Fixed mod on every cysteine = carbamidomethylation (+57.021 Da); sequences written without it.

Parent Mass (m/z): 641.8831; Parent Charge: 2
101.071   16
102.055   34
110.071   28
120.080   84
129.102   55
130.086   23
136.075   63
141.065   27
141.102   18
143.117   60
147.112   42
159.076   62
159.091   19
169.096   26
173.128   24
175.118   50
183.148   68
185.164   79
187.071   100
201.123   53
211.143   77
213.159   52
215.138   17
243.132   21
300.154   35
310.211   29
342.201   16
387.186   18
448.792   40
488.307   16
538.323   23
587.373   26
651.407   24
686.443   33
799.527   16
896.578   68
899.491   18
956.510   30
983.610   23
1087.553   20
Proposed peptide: GELSPLVVELVK 99%
Molecular formula: C59H103N13O18
Monoisotopic mass: 1281.7544 Da
Bond coverage: 8 of 11
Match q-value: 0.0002
Ions assigned:
102.055 imm(E)
129.102 y1-H2O
130.086 y1-NH3
147.112 y1
159.076 a2
187.071 b2
300.154 b3
310.211 PLV internal
342.201 VEL internal
387.186 b4
448.792 y8 2+
488.307 y4
538.323 PLVVE internal
587.373 y5
651.407 PLVVEL internal
686.443 y6
799.527 y7
896.578 y8
983.610 y9

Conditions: The digesting enzyme was trypsin. Run on Q Exactive HF, fragmented with HCD.